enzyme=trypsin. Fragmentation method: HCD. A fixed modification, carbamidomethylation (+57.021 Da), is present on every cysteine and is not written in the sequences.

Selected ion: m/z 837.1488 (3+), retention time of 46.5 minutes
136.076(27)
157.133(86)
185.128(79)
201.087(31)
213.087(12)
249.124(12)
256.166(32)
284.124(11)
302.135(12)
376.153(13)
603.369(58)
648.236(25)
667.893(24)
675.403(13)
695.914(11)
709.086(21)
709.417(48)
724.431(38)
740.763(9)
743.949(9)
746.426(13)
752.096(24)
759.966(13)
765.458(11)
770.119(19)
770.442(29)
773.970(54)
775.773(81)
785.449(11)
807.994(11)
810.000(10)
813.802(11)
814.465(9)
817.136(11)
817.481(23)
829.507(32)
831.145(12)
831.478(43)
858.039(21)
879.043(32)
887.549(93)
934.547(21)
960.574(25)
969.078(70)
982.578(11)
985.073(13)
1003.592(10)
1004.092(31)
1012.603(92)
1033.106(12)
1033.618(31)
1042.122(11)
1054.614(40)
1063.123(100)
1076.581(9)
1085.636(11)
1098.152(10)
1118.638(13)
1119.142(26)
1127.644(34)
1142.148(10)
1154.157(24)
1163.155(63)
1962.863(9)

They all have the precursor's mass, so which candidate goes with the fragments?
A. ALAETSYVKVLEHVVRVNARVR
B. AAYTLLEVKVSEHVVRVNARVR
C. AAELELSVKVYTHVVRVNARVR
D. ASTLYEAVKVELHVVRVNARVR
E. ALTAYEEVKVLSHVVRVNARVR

The answer is A. Match counts for b and y ions: 13 for A, 3 for B, 3 for C, 5 for D and 4 for E.

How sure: very high
Identified fragments: 603.369 = y10++; 667.893 = y11++; 724.431 = y12++; 773.970 = y13++; 887.549 = y15++; 969.078 = y16++; 1012.603 = y17++; 1063.123 = y18++; 1127.644 = y19++; 752.096 = y19+++; 1163.155 = y20++; 775.773 = y20+++; 185.128 = b2; 256.166 = b3; 1118.638 = b20++; 765.458 = y13-NH3++; 829.507 = y14-NH3++; 879.043 = y15-NH3++; 960.574 = y16-NH3++; 1003.592 = y17-H2O++; 1004.092 = y17-NH3++; 1054.614 = y18-NH3++; 1119.142 = y19-NH3++; 1154.157 = y20-H2O++; 157.133 = a2; 831.145 = p-H2O+++; 831.478 = p-NH3+++; 201.087 = int. AE; 284.124 = int. AET-H2O; 302.135 = int. AET; 136.076 = immonium Y